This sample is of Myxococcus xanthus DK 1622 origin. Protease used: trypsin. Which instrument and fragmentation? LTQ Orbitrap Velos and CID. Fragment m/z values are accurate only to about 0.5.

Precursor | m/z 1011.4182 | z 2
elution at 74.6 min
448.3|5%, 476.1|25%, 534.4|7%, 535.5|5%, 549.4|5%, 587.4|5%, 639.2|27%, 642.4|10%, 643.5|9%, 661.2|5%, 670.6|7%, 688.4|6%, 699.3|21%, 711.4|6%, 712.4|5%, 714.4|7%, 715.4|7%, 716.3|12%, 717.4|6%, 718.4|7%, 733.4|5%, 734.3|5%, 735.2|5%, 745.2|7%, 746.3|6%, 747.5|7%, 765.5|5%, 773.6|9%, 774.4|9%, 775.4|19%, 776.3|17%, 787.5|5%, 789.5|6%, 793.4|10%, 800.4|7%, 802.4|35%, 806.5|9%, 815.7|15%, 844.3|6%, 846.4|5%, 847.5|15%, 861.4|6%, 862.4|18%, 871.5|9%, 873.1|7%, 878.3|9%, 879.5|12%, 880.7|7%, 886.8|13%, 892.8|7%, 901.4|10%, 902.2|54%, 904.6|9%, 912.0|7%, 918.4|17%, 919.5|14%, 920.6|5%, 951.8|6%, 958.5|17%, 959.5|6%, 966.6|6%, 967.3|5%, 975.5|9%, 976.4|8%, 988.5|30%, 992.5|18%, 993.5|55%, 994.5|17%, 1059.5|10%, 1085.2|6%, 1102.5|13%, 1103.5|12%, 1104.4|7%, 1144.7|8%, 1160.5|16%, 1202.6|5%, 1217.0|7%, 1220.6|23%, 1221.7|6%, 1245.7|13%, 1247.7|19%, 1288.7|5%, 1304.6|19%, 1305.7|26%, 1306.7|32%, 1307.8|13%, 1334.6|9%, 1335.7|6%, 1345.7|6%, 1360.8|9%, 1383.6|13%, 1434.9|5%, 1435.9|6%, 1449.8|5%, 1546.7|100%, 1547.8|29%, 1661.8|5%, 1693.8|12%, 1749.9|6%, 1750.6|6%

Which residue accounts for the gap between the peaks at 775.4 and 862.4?
The gap equals 87.0 and corresponds to serine (S), which has a residue mass of 87.0.

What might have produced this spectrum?
AQEFPDSSTAWYYGEDR, probable, 90%

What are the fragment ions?
m/z 448.3: a4
m/z 476.1: y4 or b4
m/z 639.2: y5
m/z 688.4: b6
m/z 716.3: y12-18^2
m/z 775.4: b7
m/z 802.4: y6
m/z 844.3: b8-18
m/z 847.5: y14^2
m/z 862.4: b8
m/z 912.0: y15^2
m/z 988.5: y7
m/z 1059.5: y8
m/z 1160.5: y9
m/z 1202.6: b11-18
m/z 1220.6: b11
m/z 1221.7: b11 M+1
m/z 1334.6: y11
m/z 1335.7: y11 M+1
m/z 1383.6: b12
m/z 1546.7: y13
m/z 1547.8: y13 M+1
m/z 1693.8: y14

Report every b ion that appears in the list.
b6, b7, b8, b11 and b12.

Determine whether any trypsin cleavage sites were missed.
Zero missed sites.

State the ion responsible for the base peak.
Peak at m/z 1546.7, assigned y13: the last 13 residues (PDSSTAWYYGEDR), charge 1+.